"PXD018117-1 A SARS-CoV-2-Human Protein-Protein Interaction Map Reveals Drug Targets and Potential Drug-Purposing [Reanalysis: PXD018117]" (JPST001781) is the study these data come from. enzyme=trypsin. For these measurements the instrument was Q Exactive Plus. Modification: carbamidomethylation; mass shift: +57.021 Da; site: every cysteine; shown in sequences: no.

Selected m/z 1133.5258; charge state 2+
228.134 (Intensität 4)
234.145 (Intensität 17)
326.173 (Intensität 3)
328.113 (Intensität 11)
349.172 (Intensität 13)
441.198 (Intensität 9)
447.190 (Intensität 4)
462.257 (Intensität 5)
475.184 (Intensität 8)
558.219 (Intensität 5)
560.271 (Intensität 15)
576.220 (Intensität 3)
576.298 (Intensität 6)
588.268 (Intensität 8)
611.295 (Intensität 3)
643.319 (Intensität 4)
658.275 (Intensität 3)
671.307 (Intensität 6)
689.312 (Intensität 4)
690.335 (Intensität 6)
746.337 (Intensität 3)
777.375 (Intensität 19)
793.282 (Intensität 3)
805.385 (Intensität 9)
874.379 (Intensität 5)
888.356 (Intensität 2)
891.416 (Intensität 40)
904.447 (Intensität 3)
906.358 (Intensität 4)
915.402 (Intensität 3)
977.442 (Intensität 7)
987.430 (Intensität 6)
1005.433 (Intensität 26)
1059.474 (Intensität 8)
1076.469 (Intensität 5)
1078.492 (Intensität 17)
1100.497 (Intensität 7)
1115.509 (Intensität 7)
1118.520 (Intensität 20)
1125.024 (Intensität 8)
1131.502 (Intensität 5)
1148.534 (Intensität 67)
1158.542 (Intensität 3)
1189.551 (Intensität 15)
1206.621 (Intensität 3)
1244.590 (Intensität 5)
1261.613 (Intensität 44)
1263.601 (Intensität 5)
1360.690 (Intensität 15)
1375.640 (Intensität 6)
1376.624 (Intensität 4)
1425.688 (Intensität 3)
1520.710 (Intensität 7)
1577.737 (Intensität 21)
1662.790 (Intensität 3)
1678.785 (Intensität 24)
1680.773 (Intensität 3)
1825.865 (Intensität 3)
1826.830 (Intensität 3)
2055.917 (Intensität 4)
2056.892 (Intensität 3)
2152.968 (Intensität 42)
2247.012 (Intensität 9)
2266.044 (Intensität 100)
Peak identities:
  234.145 y2
  349.172 y3
  462.257 y4
  576.298 y5
  690.335 y6
  777.375 y7
  891.416 y8
  1148.534 y10
  1261.613 y11
  1360.690 y12
  1520.710 y13
  1577.737 y14
  1678.785 y15
  1825.865 y16
  2055.917 y18
  2152.968 y19
  326.173 b3
  441.198 b4
  588.268 b5
  689.312 b6
  746.337 b7
  906.358 b8
  1005.433 b9
  1118.520 b10
  1189.551 b11
  1375.640 b12
  874.379 y8-NH3
  1059.474 y9-H2O
  1131.502 y10-NH3
  1244.590 y11-NH3
  671.307 b6-H2O
  888.356 b8-H2O
  987.430 b9-H2O
  1100.497 b10-H2O
  560.271 a5
  977.442 a9
  1125.024 p-NH3++
  2266.044 p
  228.134 int NL
  328.113 int PDD
  475.184 int PDDF
Top hit: LPDDFTGCVIAWNSNNLDSK (high)
Mods: only the fixed ones
Calculated mass: 2265.0372 Da
Precursor mass error: -0.1 ppm
Explained intensity: 85%
Backbone bonds with an ion: 18 of 19
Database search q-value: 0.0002
Observed mass: 2265.037 Da
Order not fixed by the main ion series: S19-K20